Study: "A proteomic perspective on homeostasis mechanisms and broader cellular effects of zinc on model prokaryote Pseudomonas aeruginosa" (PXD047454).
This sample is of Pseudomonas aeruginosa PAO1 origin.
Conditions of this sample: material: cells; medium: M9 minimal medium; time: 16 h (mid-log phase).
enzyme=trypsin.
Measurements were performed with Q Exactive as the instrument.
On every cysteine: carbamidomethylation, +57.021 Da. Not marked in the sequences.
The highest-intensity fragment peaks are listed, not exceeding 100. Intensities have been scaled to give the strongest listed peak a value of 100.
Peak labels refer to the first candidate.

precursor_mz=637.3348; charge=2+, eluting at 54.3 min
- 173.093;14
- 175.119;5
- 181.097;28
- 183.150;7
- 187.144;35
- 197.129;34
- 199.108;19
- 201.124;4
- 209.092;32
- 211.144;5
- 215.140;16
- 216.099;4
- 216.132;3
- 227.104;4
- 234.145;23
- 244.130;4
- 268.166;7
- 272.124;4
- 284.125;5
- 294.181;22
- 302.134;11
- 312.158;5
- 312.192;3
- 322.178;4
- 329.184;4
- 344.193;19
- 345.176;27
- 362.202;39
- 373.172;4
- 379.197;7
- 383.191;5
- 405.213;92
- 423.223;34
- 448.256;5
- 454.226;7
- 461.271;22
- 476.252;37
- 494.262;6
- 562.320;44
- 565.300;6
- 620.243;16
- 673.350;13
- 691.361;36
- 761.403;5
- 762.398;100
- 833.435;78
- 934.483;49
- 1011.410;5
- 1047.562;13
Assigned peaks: y2 +SK at 234.145 | y3 +Q at 362.202 | y4 +V at 461.271 | y5 +T at 562.320 | y6 +E at 691.361 | y7 +A at 762.398 | y8 +A at 833.435 | y9 +T at 934.483 | y10 +L at 1047.562 | b2 +EP at 227.104 | y2-H2O at 216.132 | y3-H2O at 344.193 | y3-NH3 at 345.176 | y6-H2O at 673.350 | b2-H2O at 209.092 | b3-H2O at 322.178 | b4-H2O at 423.223 | b5-H2O at 494.262 | b6-H2O at 565.300 | a2 at 199.108 | a3 at 312.192 | int(TA) at 173.093 | int(PL-CO) at 183.150 | int(LT-CO) at 187.144 | int(LT-H2O) at 197.129 | int(TV) at 201.124 | int(PL) at 211.144 | int(LT) at 215.140 | int(QS) at 216.099 | int(TAA) at 244.130 | int(AAE) at 272.124 | int(AET-H2O) at 284.125 | int(AET) at 302.134 | int(TVQ) at 329.184 | int(TAAE) at 373.172
Ranked matches:
1) EPLTAAETVQSK - almost certain
Formula: C54H92N14O21; Mass error: -0.9 ppm; Cleavages seen: 9 of 11; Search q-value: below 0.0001; Observed mass: 1272.655 Da; Order not fixed by the main ion series: E1-P2, S11-K12